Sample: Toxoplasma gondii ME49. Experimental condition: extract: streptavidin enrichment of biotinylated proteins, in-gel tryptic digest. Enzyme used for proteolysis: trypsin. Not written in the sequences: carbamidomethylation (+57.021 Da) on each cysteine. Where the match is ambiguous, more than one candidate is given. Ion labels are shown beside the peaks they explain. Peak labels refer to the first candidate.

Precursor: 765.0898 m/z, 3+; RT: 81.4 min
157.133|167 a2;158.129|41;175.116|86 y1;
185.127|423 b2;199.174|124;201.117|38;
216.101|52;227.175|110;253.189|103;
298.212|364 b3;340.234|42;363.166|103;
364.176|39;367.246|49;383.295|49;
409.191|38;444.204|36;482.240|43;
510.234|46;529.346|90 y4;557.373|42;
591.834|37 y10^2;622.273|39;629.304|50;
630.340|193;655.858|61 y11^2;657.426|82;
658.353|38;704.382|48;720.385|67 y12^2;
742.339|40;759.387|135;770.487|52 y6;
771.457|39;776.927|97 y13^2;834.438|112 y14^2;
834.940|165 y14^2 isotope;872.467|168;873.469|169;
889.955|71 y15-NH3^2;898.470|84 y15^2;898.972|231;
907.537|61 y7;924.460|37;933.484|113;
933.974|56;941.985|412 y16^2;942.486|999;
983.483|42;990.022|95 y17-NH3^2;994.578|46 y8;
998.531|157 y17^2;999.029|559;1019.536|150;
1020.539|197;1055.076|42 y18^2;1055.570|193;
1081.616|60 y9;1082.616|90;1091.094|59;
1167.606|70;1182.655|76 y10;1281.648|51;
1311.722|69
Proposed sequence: LALLSQDLEQTSSHLQQLLR
How sure: confident
Modifications: none
Elemental formula: C99H169N29O33
Share of listed intensity explained: 37%
Backbone bonds with an ion: 15 of 19
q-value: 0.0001
From protein: Uncharacterized protein (TGME49_230340, S8GB40)
Protein's organism: Toxoplasma gondii